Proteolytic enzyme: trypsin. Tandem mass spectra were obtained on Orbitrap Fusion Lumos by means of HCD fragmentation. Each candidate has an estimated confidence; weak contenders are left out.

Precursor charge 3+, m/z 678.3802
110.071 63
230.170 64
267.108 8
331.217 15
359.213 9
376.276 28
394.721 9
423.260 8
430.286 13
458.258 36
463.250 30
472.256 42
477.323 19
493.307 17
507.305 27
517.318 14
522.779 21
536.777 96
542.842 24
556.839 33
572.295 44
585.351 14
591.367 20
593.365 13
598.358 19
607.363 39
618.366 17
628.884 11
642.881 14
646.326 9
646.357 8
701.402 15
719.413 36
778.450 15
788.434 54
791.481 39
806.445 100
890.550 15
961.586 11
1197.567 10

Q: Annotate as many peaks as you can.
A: 376.28 -> y1; 477.32 -> y2; 591.37 -> y3; 791.48 -> y5; 890.55 -> y6; 961.59 -> y7; 331.22 -> b1; 430.29 -> b2; 517.32 -> b3; 618.37 -> b4; 719.41 -> b5; 806.45 -> b6; 472.26 -> b7(2+); 536.78 -> b8(2+); 572.30 -> b9(2+); 701.40 -> b5-H2O; 788.43 -> b6-H2O; 463.25 -> b7-H2O(2+); 778.45 -> a6; 267.11 -> int HE; 110.07 -> imm(H); 230.17 -> whole tag

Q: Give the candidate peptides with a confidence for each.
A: [TMT6plex]-TVSTTSHEAVLSNTK[TMT6plex]
How sure: 99%

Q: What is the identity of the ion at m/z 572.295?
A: The ion at m/z 572.295 is b9(2+), corresponding to the first 9 residues (TVSTTSHEA), charge 2+.

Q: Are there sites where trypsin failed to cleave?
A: The peptide contains none.

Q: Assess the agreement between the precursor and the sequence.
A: The m/z should be 678.3808 in theory, so the error is -0.9 ppm.

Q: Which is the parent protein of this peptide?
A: Nuclear factor of activated T-cells, cytoplasmic 1 (NFATC1, O77638), residues 491 to 505; number of other genes with the same peptide: 23.